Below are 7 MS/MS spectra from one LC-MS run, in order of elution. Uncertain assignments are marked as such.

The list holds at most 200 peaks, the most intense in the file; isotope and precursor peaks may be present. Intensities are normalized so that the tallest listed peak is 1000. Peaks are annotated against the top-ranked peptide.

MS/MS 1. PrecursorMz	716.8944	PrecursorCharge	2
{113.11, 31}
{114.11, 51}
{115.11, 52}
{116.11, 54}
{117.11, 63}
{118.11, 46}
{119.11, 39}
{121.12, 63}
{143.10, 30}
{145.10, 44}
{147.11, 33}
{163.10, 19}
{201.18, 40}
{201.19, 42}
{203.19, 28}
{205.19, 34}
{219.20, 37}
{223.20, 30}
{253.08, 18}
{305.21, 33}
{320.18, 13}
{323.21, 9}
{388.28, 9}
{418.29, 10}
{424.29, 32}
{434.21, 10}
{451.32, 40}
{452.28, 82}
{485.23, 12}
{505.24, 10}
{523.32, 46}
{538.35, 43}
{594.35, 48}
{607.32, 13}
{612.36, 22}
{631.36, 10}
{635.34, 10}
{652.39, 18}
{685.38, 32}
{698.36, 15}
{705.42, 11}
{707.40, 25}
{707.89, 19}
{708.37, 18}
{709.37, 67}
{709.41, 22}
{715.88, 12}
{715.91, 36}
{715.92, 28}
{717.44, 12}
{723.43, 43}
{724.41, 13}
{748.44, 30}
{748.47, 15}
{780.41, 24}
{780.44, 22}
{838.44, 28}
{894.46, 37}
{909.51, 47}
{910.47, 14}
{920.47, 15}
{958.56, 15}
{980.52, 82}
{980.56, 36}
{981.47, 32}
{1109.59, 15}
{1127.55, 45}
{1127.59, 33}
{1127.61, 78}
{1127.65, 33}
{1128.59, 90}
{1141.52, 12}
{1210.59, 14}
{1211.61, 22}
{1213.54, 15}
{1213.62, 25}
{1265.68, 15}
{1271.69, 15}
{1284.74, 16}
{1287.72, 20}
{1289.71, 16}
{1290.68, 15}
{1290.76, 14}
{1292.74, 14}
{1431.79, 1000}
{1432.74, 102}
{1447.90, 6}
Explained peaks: y1 at 451.32; y2 at 538.35; y3 at 652.39; y4 at 723.43; y5 at 838.44; y6 at 909.51; y7 at 980.52; b1 at 452.28; b2 at 523.32; b3 at 594.35; b5 at 780.41; b6 at 894.46; y4-H2O at 705.42; a1 at 424.29; prec-H2O^2+ at 707.40; prec-NH3^2+ at 707.89; prec at 1431.79; whole tag at 305.21; tag reporter at 113.11; tag reporter at 114.11; tag reporter at 115.11; tag reporter at 116.11; tag reporter at 117.11; tag reporter at 118.11; tag reporter at 119.11; tag reporter at 121.12
ID: [+304.2054]-FAADANSK[+304.2054] isolated at M+1
How sure: 99%
Elemental formula: C49[13C]14H102N16[15N]2O19 | Monoisotopic mass: 1430.7979 Da | Measured neutral mass: 1431.774 Da (M+1 peak)

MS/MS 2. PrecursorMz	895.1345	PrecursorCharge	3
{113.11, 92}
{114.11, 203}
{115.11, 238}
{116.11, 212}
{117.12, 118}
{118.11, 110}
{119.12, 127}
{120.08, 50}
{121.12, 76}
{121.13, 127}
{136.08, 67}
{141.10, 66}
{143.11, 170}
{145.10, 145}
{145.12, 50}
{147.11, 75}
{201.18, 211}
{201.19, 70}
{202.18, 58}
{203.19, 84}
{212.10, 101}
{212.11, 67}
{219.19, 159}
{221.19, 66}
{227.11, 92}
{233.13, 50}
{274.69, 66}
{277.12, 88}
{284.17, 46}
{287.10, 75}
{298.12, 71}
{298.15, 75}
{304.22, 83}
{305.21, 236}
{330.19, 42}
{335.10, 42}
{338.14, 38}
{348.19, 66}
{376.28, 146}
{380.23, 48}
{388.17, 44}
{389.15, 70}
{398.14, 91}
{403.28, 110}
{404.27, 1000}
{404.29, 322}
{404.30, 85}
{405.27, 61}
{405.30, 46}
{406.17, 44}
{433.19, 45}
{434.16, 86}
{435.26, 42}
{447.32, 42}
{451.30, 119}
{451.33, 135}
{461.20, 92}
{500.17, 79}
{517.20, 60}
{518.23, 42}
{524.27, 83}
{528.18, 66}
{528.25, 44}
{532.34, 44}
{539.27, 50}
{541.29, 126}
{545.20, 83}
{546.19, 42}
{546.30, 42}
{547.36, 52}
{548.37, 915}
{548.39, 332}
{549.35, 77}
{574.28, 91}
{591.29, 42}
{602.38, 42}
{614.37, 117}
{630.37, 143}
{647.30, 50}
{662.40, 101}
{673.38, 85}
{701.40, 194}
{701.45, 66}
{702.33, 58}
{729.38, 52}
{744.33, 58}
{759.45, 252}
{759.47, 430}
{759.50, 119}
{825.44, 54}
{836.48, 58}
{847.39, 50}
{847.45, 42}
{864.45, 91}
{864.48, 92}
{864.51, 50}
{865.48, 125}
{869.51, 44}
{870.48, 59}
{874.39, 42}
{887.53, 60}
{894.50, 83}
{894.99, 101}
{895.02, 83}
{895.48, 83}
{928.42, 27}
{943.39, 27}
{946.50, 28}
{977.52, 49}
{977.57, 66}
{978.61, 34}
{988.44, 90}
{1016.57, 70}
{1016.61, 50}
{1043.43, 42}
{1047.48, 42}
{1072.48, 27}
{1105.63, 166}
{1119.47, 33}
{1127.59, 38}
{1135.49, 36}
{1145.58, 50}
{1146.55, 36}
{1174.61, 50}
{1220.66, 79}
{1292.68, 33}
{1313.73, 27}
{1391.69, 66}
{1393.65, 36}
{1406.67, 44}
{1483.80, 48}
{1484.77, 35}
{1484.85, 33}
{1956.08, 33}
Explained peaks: y1 at 451.33; y2 at 548.37; y2^2+ at 274.69; y3 at 662.40; y4 at 759.47; y5 at 887.53; y6 at 1016.57; y8 at 1292.68; b3 at 630.37; b4 at 701.40; b5 at 864.48; b6 at 977.57; b7 at 1105.63; b8 at 1220.66; b10 at 1391.69; y7-H2O at 1127.59; a1 at 376.28; a3 at 602.38; a5 at 836.48; internal-N[+0.9840]GN at 287.10; internal-PEAYL at 574.28; imm Y at 136.08; whole tag at 305.21; tag reporter at 113.11; tag reporter at 114.11; tag reporter at 115.11; tag reporter at 116.11; tag reporter at 117.12; tag reporter at 118.11; tag reporter at 119.12; tag reporter at 121.12
ID: [+304.2054]-VPEAYLQN[+0.9840]GNFEEQPNPK[+304.2054]
How sure: 65%
Runners-up: [+304.2054]-VPEAYLQNGNFEEQPNPK[+304.2054] isolated at M+1 (20%); [+304.2054]-VPEAYLQNGN[+0.9840]FEEQPNPK[+304.2054] (5%)
Deamidation and a 13C precursor both add about 1 Da.
Measured neutral mass: 2682.382 Da

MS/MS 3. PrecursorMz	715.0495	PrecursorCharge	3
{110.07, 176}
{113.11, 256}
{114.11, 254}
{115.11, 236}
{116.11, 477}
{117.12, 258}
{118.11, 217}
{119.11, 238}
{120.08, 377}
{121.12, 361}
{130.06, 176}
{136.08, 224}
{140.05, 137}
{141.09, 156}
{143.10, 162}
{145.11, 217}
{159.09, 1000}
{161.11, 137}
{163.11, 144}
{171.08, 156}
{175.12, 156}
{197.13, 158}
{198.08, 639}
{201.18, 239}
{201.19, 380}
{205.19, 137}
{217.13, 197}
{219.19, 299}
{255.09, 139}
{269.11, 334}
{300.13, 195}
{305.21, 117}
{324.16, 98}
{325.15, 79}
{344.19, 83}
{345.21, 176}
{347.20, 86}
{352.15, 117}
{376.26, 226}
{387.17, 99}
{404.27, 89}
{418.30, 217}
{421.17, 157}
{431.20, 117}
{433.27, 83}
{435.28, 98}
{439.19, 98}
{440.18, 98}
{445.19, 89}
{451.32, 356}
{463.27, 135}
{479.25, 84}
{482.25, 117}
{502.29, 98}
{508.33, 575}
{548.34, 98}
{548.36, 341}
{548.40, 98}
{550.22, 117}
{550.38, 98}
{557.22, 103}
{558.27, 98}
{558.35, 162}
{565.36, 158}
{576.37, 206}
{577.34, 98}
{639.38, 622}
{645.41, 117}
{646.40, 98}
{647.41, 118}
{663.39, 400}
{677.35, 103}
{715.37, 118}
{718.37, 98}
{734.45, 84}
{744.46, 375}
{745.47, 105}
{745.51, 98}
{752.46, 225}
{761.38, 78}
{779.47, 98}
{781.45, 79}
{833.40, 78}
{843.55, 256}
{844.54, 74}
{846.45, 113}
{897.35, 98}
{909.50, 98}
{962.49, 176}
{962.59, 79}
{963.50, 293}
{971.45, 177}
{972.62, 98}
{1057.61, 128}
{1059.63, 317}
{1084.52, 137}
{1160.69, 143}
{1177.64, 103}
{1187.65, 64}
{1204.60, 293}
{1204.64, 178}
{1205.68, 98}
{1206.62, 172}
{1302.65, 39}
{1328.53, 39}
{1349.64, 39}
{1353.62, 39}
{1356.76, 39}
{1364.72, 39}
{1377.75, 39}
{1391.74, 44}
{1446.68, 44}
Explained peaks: y1 at 451.32; y2 at 508.33; y3 at 639.38; y4 at 752.46; b2 at 463.27; b3 at 576.37; b4 at 663.39; b7 at 962.49; b9 at 1204.64; y4-H2O at 734.45; y9-H2O at 1364.72; b3-H2O at 558.35; a2 at 435.28; a3 at 548.36; internal-SDLE at 445.19; imm W at 159.09; whole tag at 305.21; tag reporter at 113.11; tag reporter at 114.11; tag reporter at 115.11; tag reporter at 116.11; tag reporter at 117.12; tag reporter at 118.11; tag reporter at 119.11; tag reporter at 121.12
ID: [+304.2054]-ASLSPSDLEWIMGK[+304.2054] isolated at M+1
How sure: 99%
Elemental formula: C82[13C]14H156N22[15N]2O28S | Monoisotopic mass: 2141.1652 Da | Species: Arachis hypogaea | Measured neutral mass: 2142.127 Da (M+1 peak)

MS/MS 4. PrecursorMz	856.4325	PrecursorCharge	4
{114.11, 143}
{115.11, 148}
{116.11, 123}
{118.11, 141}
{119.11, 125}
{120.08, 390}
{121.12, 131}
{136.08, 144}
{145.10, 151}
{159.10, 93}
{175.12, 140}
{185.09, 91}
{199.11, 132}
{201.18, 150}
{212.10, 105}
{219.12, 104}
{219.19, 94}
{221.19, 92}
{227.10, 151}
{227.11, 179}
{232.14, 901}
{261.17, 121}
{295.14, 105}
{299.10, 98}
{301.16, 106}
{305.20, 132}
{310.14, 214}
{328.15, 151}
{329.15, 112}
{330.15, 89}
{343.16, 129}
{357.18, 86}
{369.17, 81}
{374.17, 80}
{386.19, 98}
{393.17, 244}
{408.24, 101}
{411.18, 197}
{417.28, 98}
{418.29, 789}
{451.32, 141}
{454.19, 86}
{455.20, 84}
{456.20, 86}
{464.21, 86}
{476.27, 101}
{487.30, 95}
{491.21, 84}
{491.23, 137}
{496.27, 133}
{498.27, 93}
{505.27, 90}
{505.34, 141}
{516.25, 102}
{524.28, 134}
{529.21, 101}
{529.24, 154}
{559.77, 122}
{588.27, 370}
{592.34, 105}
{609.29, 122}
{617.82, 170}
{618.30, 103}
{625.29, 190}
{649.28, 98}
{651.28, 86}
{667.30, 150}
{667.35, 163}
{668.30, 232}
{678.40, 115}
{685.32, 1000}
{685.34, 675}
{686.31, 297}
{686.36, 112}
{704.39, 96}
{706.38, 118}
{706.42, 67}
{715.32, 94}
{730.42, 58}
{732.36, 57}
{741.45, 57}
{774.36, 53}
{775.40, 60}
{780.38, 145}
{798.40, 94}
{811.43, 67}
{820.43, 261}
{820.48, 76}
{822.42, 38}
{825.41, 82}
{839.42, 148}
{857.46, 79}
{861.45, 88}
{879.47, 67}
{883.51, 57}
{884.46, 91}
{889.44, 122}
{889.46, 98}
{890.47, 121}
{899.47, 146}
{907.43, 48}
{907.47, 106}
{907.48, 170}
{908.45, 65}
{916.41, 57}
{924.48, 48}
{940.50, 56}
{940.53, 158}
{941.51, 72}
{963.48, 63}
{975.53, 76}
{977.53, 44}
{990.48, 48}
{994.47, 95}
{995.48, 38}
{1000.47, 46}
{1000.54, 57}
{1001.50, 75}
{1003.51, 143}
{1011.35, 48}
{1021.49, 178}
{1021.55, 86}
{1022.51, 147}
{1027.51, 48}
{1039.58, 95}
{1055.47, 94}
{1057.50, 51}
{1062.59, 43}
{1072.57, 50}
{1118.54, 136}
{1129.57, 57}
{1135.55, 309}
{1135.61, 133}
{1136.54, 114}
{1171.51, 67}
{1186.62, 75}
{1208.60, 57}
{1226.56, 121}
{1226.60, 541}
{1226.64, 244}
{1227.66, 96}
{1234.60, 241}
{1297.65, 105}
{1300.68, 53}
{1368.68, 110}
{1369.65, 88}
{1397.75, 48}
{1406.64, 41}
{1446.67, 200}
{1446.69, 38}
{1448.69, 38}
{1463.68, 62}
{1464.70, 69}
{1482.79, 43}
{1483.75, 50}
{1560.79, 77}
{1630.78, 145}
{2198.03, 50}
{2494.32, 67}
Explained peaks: y1 at 175.12; y2 at 232.14; y6 at 588.27; y7 at 685.32; y7^2+ at 343.16; y8 at 798.40; y9 at 899.47; y12 at 1226.60; y13 at 1297.65; y14 at 1368.68; b1 at 418.29; b2 at 505.34; b5 at 820.43; b6 at 907.48; b8 at 1135.55; b9 at 1234.60; b12 at 1463.68; y3-H2O at 329.15; y7-H2O at 667.30; y7-NH3 at 668.30; y12-H2O at 1208.60; y15-NH3 at 1464.70; y15-H2O^2+ at 732.36; b6-H2O at 889.46; b6-NH3 at 890.47; b7-H2O at 1003.51; b8-NH3 at 1118.54; b12-NH3 at 1446.67; b14-NH3 at 1630.78; internal-PET-H2O at 310.14; internal-PET at 328.15; internal-PPGSN[+0.9840] at 454.19; tag reporter at 114.11; tag reporter at 115.11; tag reporter at 116.11; tag reporter at 118.11; tag reporter at 119.11; tag reporter at 121.12
ID: [+304.2054]-ISSNNSNNVGDGLAFFIAAPETTIPPGSN[+0.9840]GR
How sure: 90%
Elemental formula: C141[13C]7H232N41[15N]O51 | Monoisotopic mass: 3421.7057 Da | Error: -1.4 ppm | Measured neutral mass: 3421.701 Da

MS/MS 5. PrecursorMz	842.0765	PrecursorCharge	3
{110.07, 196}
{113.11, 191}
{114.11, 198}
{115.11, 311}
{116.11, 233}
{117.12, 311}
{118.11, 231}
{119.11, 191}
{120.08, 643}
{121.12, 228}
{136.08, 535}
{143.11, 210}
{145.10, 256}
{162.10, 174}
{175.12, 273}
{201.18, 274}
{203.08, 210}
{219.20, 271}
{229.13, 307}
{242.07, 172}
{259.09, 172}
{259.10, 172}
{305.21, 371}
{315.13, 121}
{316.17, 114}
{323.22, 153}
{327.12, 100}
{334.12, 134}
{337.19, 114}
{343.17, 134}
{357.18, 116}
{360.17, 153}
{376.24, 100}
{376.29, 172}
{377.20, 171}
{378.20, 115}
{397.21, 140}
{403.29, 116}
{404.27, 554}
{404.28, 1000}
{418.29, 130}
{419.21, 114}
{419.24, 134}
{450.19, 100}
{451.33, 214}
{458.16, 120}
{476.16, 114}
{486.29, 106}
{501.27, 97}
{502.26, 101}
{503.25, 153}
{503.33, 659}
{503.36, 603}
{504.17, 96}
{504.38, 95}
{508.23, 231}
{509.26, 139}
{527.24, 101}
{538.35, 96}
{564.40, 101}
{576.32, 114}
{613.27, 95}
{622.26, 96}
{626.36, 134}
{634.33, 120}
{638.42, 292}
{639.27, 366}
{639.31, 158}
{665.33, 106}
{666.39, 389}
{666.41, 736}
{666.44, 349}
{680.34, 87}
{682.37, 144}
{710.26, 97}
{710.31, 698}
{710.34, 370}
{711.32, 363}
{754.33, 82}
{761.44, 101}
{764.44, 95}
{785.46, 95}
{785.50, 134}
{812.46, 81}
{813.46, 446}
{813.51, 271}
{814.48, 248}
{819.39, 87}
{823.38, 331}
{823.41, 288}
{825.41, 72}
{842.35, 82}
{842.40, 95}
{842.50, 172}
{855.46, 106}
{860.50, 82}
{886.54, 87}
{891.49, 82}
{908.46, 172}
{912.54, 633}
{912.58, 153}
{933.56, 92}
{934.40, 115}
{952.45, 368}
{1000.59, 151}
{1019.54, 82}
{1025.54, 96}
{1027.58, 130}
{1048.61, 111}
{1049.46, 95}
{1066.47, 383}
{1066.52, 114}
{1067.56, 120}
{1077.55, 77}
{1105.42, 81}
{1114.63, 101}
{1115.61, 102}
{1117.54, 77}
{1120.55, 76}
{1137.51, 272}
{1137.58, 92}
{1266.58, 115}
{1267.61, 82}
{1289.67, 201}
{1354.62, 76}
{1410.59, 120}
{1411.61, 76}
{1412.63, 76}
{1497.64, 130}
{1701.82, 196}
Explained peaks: y1 at 175.12; y3 at 377.20; y4 at 508.23; y5 at 639.27; y6 at 710.31; y7 at 823.41; y8 at 952.45; y9 at 1066.47; y10 at 1137.51; y11 at 1266.58; y14 at 1497.64; b1 at 404.28; b2 at 503.36; b3 at 666.41; b4 at 813.46; b5 at 912.54; b6 at 1027.58; b13 at 1701.82; y2-NH3 at 229.13; y3-NH3 at 360.17; y5-NH3 at 622.26; y9-NH3 at 1049.46; a1 at 376.29; a3 at 638.42; internal-EAN at 315.13; internal-AMM at 334.12; imm Y at 136.08; whole tag at 305.21; tag reporter at 113.11; tag reporter at 114.11; tag reporter at 115.11; tag reporter at 116.11; tag reporter at 117.12; tag reporter at 118.11; tag reporter at 119.11
ID: [+304.2054]-VVYFVN[+0.9840]SGSEANELAMMMAR
How sure: 80%
Runners-up: [+304.2054]-VVYFVNSGSEANELAMMMAR isolated at M+1 (10%)
Deamidation and a 13C precursor both add about 1 Da.
Measured neutral mass: 2523.208 Da

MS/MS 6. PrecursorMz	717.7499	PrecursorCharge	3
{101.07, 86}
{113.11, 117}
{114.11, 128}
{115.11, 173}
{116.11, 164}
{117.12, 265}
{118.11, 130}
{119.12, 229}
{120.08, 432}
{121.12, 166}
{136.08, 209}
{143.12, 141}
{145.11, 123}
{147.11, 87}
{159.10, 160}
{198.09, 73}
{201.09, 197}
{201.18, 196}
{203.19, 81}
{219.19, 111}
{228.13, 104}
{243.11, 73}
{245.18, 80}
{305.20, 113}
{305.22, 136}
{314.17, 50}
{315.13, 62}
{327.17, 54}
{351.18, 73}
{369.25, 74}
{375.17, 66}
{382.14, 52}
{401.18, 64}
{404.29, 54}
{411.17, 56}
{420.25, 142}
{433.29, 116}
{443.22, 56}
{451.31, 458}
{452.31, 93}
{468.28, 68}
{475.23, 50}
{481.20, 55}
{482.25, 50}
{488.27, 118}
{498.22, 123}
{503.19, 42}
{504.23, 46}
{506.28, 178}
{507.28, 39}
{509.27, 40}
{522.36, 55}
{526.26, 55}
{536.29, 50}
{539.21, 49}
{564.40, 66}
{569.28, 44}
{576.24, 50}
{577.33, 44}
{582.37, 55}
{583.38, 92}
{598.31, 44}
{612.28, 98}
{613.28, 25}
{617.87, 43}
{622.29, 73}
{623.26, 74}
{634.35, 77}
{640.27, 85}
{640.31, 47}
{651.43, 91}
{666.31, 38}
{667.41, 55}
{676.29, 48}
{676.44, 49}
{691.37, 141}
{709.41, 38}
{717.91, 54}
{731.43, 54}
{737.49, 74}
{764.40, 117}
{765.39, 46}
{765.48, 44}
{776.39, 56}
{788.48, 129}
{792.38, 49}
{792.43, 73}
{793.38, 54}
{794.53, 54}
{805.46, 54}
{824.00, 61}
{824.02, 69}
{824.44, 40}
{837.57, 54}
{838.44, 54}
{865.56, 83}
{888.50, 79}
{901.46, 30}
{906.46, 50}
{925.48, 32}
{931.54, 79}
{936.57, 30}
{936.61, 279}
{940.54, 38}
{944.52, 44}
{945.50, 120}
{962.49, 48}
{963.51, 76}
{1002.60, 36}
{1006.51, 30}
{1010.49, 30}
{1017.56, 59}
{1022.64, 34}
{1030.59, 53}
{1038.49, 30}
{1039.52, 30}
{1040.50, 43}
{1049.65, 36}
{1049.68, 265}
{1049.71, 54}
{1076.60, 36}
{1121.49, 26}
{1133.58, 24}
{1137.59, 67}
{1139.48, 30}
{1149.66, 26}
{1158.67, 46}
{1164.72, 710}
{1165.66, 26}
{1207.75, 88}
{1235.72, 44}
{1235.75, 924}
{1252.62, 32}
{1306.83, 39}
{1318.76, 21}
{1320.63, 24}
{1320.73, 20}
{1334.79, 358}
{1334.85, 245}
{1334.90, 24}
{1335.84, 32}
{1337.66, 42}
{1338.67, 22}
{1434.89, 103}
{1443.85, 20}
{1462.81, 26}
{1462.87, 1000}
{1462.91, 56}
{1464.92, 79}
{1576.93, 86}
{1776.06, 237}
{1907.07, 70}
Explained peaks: y2 at 245.18; b1 at 737.49; b1^2+ at 369.25; b2 at 794.53; b3 at 865.56; b3^2+ at 433.29; b4 at 936.61; b5 at 1049.68; b6 at 1164.72; b7 at 1235.75; b8 at 1334.85; b9 at 1462.87; b10^2+ at 788.48; b11^2+ at 824.00; b12 at 1776.06; b13 at 1907.07; a3 at 837.57; a7 at 1207.75; a8 at 1306.83; internal-IAE at 314.17; imm Q at 101.07; tag reporter at 113.11; tag reporter at 114.11; tag reporter at 115.11; tag reporter at 116.11; tag reporter at 117.12; tag reporter at 118.11; tag reporter at 119.12; tag reporter at 121.12
ID: [+304.2054]-K[+304.2054]GAALN[+0.9840]AVQIAEMLL
How sure: 85%
Runners-up: [+304.2054]-K[+304.2054]GAALNAVQ[+0.9840]IAEMLL (10%)
These differ only in where the modification sits.
Elemental formula: C82[13C]14H167N23[15N]2O27S | Monoisotopic mass: 2150.2594 Da | Error: -14.7 ppm | Measured neutral mass: 2150.228 Da

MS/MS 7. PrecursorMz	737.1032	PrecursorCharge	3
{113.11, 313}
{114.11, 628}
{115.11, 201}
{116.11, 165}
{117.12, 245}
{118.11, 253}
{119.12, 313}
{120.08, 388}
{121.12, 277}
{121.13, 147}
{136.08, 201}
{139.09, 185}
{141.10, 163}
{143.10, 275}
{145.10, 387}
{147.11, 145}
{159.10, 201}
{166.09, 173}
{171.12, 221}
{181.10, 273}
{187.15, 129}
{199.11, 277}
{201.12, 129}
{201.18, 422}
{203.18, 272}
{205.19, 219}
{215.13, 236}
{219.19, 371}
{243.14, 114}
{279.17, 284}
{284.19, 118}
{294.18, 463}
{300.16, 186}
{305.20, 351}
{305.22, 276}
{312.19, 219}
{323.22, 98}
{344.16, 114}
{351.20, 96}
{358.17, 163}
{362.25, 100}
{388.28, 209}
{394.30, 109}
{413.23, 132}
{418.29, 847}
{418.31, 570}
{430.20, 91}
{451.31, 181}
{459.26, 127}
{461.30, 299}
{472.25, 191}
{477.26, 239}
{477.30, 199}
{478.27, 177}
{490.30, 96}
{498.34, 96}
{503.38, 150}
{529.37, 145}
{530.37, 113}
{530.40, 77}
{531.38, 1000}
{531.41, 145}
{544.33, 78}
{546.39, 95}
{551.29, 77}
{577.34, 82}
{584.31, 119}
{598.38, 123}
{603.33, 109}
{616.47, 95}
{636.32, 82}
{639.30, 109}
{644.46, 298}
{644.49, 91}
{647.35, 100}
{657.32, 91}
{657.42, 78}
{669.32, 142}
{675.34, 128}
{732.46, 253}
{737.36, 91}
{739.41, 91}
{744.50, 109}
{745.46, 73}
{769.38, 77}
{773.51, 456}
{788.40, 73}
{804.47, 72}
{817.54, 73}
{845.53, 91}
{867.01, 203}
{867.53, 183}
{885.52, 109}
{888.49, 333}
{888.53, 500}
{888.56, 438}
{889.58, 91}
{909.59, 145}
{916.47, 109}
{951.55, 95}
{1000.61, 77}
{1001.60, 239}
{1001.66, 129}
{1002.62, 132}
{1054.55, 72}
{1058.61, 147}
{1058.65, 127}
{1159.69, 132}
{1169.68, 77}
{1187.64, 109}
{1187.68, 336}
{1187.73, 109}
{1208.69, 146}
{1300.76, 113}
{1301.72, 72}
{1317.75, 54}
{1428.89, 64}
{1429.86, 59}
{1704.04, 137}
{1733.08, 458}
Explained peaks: y2 at 279.17; y4 at 477.26; y5 at 909.59; b1 at 418.29; b2 at 531.38; b3 at 644.46; b4 at 773.51; b5 at 888.53; b6 at 1001.60; b7 at 1058.65; b8 at 1187.68; b9 at 1300.76; b10 at 1733.08; y4-H2O at 459.26; b8-H2O at 1169.68; a2 at 503.38; a3 at 616.47; tag reporter at 113.11; tag reporter at 114.11; tag reporter at 115.11; tag reporter at 116.11; tag reporter at 117.12; tag reporter at 118.11; tag reporter at 119.12; tag reporter at 121.12
ID: [+304.2054]-LLIEDIGELK[+304.2054]PTIF
How sure: 99%
Elemental formula: C90[13C]14H173N21[15N]2O28 | Monoisotopic mass: 2208.3231 Da | Error: -16.0 ppm | Measured neutral mass: 2208.288 Da

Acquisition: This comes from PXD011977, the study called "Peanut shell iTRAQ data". The biological material was derived from Arachis hypogaea. Sample conditions: run type: fraction series; material: shell; extract: high-pH reversed-phase peptide fraction; itraq channels: mixed treatment conditions. The proteins had been digested by trypsin. The mass spectrometer was TripleTOF 5600.